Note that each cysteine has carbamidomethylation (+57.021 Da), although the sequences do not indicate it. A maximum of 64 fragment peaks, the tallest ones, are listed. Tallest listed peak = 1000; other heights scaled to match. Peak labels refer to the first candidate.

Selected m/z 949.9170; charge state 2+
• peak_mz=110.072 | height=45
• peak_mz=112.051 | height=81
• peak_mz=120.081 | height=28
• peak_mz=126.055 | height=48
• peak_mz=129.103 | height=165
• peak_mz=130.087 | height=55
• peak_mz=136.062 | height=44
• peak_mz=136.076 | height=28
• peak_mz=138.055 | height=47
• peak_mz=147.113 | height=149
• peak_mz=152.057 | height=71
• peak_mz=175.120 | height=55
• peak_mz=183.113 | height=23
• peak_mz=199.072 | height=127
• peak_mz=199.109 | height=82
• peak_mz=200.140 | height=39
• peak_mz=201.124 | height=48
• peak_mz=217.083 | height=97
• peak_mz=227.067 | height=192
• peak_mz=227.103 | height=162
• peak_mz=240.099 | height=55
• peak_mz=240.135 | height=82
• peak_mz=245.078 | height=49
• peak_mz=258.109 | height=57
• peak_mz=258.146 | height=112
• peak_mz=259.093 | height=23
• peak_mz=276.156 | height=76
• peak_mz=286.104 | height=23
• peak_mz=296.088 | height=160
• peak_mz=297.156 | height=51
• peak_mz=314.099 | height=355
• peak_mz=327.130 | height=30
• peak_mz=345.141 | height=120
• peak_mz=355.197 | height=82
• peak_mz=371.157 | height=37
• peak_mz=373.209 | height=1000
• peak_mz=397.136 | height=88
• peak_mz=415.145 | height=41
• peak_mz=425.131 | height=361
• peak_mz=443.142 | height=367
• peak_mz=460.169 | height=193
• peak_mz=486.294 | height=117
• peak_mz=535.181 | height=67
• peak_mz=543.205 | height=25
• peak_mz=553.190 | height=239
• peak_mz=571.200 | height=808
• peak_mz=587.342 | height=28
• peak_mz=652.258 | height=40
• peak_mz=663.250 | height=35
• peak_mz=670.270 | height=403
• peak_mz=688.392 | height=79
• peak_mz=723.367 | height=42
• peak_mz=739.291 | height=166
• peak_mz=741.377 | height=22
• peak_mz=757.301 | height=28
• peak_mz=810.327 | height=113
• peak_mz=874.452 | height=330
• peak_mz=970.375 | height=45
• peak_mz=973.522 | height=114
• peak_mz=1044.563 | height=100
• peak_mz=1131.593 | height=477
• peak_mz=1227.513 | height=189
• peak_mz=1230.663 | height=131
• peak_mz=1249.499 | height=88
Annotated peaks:
  129.103 y1-18
  130.087 y1-17
  147.113 y1
  199.109 internal PE-28
  217.083 a2
  227.067 b2-18
  227.103 internal PE
  240.099 internal EQ-18
  245.078 b2
  258.109 internal EQ
  258.146 y2-18
  276.156 y2
  314.099 b3-98
  355.197 y3-18
  373.209 y3
  443.142 b4-98
  486.294 y4
  571.200 b5-98
  587.342 y5
  670.270 b6-98
  688.392 y6
  757.301 b7-98
  874.452 y8
  973.522 y9
  1044.563 y10
  1131.593 y11
  1230.663 y12
Proposed sequence: [Acetyl]-SDS[Phospho]EQVSAVGETTLPEK, probability 65%; else [Acetyl]-S[Phospho]DSEQVSAVGETTLPEK, probability 30%
The fragments leave the site open.
From protein: Suppressor of G2 allele of SKP1 (A0A913WP97)
Position in protein: 2-18
Organism: Exaiptasia diaphana
Neutral mass: 1897.819 Da

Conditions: This one is from Exaiptasia diaphana. Sample details: material: whole anemones; extract: TiO2 phosphopeptide enrichment after high pH fractionation. enzyme=trypsin. The software merged each recognised isotope cluster into one peak at charge 1.